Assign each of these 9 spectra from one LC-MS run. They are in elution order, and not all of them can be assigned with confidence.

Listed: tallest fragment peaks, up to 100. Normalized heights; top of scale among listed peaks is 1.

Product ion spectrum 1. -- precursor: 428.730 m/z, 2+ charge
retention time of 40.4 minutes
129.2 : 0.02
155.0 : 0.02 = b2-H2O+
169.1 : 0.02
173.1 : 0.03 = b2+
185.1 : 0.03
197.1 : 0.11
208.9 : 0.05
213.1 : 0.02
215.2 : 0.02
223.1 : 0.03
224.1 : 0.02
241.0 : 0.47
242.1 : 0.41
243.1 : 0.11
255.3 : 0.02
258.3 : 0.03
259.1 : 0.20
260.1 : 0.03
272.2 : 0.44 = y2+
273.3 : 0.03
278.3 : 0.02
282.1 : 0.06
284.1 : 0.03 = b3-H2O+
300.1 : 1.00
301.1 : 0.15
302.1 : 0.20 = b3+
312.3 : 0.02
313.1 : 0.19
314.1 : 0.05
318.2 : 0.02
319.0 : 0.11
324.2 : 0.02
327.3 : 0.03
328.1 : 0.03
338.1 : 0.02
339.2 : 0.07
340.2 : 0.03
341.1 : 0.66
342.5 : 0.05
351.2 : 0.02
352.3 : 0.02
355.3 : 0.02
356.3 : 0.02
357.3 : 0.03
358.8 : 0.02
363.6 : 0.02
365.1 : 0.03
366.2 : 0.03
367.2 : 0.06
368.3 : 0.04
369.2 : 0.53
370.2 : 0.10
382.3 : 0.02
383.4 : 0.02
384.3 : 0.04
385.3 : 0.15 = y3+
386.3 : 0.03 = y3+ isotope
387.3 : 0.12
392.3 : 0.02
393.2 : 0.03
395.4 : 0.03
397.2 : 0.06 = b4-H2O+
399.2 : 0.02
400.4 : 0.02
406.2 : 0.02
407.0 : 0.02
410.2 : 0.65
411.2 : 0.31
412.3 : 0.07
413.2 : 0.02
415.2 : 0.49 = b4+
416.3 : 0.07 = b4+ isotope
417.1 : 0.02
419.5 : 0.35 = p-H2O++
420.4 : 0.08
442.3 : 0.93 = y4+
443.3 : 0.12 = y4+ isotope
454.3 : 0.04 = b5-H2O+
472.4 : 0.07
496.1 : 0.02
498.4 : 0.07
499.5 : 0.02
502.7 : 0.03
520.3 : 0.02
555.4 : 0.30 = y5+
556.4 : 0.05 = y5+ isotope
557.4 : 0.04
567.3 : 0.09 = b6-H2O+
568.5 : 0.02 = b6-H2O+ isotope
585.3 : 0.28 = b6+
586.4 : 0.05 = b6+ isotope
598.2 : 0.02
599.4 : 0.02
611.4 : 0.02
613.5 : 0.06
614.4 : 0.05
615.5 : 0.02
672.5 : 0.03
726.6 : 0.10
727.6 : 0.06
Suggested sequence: N[Deamidated]GEIGIPR, 99%
Matched intensity: 34%; Bonds covered: 5 of 7; Observed mass: 855.445 Da

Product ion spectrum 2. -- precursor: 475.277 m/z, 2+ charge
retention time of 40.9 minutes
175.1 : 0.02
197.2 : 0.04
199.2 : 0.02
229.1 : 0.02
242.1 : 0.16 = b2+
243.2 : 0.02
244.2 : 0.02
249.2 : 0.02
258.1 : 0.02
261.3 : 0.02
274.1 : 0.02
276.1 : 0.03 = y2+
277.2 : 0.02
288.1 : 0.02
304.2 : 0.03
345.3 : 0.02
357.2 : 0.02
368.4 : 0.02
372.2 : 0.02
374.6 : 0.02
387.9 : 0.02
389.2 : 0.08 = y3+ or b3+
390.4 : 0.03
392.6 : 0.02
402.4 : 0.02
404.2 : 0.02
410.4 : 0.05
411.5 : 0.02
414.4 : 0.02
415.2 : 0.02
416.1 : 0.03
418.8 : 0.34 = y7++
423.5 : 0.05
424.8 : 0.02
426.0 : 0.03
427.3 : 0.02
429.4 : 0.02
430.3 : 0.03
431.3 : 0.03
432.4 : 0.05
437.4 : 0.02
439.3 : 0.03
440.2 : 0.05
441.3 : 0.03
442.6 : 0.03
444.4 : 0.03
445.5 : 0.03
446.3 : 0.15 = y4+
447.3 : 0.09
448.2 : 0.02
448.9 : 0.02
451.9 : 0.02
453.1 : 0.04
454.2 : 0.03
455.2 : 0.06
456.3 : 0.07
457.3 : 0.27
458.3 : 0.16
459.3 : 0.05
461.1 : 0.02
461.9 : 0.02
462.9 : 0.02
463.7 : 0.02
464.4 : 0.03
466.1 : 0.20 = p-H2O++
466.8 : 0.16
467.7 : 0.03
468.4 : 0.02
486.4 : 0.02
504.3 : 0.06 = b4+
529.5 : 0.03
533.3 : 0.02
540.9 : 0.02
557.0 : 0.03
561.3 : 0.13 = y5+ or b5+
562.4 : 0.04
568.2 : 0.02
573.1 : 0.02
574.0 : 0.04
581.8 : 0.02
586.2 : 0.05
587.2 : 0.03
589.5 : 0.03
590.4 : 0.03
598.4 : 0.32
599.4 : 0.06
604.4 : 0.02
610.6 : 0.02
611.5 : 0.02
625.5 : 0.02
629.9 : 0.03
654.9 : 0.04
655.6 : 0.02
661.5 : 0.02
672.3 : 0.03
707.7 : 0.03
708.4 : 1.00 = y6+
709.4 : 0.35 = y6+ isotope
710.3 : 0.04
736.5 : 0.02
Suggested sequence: LKFN[Deamidated]GLTR, 98%
Matched intensity: 43%; Bonds covered: 4 of 7; Observed mass: 948.539 Da

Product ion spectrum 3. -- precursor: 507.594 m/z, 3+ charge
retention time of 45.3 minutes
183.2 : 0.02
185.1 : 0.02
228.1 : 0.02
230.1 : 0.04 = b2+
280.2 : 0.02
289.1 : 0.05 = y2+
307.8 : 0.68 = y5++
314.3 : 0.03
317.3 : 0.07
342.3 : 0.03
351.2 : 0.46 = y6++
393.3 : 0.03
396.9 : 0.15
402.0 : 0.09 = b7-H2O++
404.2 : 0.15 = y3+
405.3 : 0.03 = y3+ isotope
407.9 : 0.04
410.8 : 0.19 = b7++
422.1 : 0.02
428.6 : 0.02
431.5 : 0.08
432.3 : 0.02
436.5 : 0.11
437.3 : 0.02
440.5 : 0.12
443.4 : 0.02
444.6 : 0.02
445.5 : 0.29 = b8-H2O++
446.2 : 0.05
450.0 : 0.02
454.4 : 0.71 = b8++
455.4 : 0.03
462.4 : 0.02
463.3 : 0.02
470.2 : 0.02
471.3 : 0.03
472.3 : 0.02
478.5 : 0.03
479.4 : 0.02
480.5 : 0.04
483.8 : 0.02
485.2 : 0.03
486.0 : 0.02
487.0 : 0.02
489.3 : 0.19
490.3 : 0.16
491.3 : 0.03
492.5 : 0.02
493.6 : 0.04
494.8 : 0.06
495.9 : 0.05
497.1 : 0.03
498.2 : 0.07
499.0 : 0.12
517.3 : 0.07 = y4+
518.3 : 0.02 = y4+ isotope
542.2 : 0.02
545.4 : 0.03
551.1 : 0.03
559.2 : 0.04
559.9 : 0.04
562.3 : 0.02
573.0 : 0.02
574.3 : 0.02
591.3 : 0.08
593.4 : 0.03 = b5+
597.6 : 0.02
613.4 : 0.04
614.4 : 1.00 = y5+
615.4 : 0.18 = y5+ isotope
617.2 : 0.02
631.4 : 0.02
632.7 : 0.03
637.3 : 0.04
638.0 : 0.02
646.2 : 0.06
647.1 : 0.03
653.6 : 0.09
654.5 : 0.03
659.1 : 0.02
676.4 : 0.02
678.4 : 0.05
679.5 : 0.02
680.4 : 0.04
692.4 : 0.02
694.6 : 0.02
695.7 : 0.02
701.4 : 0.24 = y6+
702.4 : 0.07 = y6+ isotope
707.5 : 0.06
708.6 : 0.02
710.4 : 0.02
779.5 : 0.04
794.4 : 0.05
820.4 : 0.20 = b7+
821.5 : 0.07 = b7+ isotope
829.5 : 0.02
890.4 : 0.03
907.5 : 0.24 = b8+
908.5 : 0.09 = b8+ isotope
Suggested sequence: TKFTDNISPLN[Deamidated]NR, 85%; TKFTDNISPLNN[Deamidated]R, 10%
The site of the modification is ambiguous.
Matched intensity: 61%; Bonds covered: 7 of 12; Observed mass: 1519.760 Da

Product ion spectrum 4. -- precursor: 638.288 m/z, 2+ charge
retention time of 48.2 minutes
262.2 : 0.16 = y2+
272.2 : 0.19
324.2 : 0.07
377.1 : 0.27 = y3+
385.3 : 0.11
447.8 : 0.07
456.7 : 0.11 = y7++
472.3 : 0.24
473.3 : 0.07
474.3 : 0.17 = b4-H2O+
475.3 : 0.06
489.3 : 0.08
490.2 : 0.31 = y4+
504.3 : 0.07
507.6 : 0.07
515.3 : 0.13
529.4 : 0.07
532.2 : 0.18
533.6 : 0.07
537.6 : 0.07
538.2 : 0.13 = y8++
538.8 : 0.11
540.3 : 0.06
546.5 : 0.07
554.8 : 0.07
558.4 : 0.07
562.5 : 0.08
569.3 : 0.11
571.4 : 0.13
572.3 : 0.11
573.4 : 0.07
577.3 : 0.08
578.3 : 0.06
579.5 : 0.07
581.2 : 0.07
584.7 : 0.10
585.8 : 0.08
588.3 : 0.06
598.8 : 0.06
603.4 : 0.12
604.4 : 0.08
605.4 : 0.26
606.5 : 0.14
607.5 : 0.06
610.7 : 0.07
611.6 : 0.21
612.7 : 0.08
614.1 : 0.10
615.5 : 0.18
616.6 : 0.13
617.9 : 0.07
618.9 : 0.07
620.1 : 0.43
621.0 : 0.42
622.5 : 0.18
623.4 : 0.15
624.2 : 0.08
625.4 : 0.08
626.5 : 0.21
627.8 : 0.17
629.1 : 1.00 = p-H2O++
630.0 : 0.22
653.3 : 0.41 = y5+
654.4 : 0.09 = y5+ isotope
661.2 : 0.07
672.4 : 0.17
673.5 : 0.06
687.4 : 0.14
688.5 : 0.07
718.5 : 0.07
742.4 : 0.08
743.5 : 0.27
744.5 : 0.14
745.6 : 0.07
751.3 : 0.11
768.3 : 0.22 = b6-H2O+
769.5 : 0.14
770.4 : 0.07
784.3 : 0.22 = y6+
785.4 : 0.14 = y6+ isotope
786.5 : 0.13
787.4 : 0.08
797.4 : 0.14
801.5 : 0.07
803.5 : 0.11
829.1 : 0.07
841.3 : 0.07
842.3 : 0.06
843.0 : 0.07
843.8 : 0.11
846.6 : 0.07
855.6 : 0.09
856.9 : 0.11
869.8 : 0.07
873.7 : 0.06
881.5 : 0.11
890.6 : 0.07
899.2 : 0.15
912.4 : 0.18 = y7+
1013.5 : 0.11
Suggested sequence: EAYQMYLN[Deamidated]SR, 98%
Matched intensity: 26%; Bonds covered: 7 of 9; Observed mass: 1274.561 Da

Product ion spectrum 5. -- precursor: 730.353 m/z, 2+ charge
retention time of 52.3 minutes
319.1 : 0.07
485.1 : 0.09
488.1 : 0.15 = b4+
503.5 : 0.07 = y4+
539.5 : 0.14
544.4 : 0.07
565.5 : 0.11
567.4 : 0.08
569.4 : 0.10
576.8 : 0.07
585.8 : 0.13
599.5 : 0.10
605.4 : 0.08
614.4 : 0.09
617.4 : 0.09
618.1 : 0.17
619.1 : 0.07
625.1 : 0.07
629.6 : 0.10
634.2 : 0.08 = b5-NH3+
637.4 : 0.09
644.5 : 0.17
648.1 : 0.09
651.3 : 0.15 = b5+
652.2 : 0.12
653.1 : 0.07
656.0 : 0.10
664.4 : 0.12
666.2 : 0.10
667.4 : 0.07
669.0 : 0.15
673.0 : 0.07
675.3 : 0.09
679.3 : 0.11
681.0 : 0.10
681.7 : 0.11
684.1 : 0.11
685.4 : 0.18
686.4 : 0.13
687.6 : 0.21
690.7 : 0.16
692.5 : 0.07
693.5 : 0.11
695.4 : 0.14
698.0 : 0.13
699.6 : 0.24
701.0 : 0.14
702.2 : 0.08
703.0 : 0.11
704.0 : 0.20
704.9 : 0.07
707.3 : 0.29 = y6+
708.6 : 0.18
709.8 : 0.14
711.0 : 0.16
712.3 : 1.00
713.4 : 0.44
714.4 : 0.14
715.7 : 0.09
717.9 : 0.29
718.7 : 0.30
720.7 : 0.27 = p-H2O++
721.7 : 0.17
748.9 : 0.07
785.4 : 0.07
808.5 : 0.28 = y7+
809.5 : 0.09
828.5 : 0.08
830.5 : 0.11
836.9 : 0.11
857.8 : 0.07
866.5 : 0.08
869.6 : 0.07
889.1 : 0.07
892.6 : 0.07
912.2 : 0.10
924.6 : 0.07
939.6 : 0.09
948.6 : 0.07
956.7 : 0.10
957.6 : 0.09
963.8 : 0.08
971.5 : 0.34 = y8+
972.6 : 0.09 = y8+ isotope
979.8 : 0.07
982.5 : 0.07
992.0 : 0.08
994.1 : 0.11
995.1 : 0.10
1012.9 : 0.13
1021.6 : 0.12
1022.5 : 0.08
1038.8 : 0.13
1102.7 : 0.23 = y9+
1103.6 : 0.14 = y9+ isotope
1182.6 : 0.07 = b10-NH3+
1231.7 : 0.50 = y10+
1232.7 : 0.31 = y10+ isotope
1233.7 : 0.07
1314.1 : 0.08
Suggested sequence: VQEMYTGFNEIK with an M+1 precursor, 99%
Matched intensity: 22%; Bonds covered: 6 of 11; Observed mass: 1458.691 Da (M+1 peak)

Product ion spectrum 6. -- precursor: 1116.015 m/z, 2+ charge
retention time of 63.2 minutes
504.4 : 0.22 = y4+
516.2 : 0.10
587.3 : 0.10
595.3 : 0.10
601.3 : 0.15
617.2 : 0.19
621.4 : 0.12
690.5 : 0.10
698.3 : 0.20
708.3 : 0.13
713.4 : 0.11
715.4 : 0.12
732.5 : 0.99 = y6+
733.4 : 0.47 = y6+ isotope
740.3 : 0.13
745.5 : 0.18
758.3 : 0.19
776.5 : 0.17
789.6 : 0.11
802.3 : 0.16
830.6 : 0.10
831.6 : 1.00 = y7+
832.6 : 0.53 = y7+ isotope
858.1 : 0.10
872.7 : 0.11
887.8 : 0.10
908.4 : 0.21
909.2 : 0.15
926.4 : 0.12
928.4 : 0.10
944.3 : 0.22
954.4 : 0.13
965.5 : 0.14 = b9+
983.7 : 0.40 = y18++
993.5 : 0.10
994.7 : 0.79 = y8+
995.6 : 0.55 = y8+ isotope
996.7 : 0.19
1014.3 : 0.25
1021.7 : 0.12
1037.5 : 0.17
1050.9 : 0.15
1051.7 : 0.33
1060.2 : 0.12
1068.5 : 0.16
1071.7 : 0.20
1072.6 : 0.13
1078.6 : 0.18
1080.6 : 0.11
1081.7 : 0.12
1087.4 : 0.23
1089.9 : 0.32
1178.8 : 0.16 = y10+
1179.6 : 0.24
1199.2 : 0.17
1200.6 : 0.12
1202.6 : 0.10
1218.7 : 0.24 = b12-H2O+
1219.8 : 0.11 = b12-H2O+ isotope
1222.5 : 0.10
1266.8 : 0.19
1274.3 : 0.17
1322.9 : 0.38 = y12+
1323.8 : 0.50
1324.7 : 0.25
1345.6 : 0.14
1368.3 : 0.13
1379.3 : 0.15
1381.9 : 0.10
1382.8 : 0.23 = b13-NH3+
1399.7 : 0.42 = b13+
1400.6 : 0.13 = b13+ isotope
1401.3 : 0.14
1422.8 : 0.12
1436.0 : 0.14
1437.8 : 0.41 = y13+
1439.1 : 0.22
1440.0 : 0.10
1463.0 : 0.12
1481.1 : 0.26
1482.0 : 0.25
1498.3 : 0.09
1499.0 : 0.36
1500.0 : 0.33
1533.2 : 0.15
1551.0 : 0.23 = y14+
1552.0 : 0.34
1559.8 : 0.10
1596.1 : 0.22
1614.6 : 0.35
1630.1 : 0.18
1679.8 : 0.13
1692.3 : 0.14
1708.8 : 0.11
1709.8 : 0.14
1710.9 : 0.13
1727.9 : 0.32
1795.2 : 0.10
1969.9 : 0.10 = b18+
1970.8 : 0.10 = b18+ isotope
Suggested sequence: YTGNDELDGSALYVDINENK with an M+1 precursor, 99%
Matched intensity: 36%; Bonds covered: 11 of 19; Observed mass: 2230.015 Da (M+1 peak)

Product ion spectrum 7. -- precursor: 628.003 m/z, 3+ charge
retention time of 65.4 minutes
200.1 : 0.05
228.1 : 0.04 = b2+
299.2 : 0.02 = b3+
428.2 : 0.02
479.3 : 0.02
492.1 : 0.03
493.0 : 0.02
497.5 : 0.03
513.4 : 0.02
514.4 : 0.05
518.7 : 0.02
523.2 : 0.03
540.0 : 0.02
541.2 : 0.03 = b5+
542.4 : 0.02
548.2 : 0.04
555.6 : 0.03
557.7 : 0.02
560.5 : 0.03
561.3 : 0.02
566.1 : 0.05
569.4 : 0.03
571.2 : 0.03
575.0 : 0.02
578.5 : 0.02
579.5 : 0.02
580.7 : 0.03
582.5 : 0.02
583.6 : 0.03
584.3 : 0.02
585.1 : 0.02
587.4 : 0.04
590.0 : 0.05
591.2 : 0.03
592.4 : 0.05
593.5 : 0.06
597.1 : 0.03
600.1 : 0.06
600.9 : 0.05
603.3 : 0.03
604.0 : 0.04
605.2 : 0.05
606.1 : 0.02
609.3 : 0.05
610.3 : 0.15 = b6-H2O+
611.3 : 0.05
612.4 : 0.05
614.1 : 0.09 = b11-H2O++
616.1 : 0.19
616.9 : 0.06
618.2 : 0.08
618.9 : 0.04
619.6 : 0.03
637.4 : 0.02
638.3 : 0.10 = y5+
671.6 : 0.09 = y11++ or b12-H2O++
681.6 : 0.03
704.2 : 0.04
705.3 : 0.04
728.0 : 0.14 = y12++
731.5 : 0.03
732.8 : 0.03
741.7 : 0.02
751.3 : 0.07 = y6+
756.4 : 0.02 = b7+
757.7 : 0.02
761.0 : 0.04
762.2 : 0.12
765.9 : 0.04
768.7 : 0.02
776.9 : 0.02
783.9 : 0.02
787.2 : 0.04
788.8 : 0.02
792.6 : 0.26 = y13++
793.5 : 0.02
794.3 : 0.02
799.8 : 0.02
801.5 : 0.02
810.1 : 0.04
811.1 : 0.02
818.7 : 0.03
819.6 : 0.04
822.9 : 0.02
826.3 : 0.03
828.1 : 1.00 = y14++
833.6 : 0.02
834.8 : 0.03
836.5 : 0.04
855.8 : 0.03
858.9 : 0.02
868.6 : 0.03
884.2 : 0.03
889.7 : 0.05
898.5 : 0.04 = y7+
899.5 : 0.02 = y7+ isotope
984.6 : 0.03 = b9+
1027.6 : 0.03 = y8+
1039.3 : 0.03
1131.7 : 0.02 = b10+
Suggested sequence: NLAEISKVEFLN[Deamidated]NVYK, 65%; NLAEISKVEFLNN[Deamidated]VYK, 30%
The site of the modification is ambiguous.
Observed mass: 1880.987 Da

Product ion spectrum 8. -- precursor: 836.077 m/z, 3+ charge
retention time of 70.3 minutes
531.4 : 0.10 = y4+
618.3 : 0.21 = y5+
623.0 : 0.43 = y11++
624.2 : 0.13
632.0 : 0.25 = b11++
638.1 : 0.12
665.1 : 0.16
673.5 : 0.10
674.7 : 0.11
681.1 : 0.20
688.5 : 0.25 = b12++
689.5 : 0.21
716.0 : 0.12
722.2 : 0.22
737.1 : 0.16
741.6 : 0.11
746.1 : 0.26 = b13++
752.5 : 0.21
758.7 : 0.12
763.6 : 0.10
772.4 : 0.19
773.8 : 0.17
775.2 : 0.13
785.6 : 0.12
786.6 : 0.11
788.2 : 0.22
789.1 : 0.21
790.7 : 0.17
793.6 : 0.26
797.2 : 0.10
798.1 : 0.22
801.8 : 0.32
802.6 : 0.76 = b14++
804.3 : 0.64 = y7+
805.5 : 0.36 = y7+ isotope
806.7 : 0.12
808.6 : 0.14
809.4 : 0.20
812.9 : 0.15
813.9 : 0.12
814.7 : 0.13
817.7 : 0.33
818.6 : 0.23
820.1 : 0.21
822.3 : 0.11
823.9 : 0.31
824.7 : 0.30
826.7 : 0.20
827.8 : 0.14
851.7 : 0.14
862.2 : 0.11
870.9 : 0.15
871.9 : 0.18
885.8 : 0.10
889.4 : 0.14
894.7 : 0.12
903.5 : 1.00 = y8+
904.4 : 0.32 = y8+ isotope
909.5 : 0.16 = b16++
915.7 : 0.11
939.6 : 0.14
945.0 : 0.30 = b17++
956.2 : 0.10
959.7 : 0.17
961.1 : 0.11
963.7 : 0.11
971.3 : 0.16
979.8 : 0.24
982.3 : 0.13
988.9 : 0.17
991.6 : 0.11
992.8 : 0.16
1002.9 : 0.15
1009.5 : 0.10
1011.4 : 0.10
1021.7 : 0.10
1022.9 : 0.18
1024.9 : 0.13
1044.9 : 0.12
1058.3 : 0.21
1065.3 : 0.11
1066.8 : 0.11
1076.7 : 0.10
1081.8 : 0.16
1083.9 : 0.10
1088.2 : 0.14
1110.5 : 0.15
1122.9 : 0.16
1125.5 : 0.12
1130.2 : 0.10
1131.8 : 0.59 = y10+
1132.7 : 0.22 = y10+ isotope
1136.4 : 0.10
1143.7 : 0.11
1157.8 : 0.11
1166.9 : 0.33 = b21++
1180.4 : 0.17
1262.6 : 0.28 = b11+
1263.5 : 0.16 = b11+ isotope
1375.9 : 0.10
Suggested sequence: NFM[Oxidation]LDDKPDAVIN[Deamidated]IVDASNIER, 95%
Matched intensity: 35%; Bonds covered: 9 of 21; Observed mass: 2505.209 Da

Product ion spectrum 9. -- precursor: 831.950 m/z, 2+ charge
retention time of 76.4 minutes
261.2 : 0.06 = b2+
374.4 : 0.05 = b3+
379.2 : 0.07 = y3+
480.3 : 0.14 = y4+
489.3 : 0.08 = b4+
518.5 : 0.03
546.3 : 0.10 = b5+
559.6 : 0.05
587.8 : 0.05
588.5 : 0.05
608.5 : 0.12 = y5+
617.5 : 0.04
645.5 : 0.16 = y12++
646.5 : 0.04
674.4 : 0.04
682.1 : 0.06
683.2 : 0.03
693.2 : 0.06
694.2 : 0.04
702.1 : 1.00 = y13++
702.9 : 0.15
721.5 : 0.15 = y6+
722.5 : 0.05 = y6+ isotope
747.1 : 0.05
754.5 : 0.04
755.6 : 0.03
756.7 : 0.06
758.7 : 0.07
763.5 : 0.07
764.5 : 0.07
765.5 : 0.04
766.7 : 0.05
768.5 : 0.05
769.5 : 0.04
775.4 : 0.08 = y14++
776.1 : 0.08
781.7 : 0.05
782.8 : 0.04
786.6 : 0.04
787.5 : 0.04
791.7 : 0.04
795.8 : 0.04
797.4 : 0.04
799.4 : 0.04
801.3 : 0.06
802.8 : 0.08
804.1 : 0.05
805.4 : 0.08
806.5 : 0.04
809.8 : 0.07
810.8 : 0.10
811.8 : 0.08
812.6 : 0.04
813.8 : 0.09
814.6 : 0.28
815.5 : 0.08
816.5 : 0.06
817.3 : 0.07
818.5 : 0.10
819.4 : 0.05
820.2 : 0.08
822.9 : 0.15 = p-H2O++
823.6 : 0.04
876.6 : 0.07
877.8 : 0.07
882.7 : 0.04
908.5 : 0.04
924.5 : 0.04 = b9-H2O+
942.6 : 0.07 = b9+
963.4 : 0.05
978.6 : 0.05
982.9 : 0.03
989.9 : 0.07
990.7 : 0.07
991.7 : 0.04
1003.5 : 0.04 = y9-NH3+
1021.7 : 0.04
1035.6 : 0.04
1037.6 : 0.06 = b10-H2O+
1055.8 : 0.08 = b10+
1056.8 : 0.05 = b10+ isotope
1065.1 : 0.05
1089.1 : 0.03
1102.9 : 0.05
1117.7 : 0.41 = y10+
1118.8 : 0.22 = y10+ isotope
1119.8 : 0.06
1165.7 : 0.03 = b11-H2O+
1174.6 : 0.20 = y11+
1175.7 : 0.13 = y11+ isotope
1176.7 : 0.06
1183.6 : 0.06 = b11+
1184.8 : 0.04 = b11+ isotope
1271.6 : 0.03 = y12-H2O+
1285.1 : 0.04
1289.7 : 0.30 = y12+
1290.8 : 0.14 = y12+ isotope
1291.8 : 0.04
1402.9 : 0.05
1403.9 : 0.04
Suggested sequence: IFLN[Deamidated]GPGEILQTFGR, 99%
Matched intensity: 50%; Bonds covered: 9 of 14; Observed mass: 1661.885 Da

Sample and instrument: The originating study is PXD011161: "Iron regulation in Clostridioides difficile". The origin of the sample is Clostridioides difficile 050-P50-2011. Digestion was done with trypsin. Fragmentation by CID; spectra measured on LTQ Orbitrap Elite. Fragments were measured at unit resolution, so match them within 0.5 m/z.